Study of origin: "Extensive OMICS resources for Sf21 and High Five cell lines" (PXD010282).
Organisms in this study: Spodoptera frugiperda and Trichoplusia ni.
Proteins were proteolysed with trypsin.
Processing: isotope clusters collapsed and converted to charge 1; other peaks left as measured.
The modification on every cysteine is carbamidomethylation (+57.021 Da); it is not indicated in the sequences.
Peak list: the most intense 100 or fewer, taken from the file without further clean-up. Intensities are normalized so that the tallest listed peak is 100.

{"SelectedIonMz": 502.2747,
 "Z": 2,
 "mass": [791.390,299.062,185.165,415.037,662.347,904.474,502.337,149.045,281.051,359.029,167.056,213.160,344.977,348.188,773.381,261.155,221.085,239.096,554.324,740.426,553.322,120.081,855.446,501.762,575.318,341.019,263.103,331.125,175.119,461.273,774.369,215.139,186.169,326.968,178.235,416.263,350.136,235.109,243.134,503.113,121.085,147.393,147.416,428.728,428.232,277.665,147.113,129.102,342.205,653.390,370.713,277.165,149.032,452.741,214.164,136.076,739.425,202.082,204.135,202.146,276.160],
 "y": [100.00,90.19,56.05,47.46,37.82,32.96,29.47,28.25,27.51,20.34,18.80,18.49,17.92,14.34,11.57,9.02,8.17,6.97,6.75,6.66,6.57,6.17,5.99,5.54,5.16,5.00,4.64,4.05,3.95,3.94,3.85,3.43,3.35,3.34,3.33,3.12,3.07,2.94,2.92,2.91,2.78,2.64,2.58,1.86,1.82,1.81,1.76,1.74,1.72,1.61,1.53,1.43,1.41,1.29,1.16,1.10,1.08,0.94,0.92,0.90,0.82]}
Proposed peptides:
1. VLESNLSGGK 99%
Formula: C42H74N12O16; Precursor mass error: +0.3 ppm; Share of listed intensity explained: 45%; Protein's organism: Trichoplusia ni; Precursor neutral mass: 1002.535 Da
Ion assignments: y(1)-H2O 129.102, y(1) 147.113, a(2) 185.165, a(2) isotope 186.169, internal-SN 202.082, y(2) 204.135, b(2) 213.160, b(2) isotope 214.164, internal-LE-CO 215.139, internal-LE 243.134, y(3) 261.155, internal-ESN 331.125, b(3) 342.205, y(4) 348.188, y(9)²⁺ 452.741, y(5) 461.273, y(6) 575.318, y(7) 662.347, y(8)-H2O 773.381, y(8)-NH3 774.369, y(8) 791.390, y(9) 904.474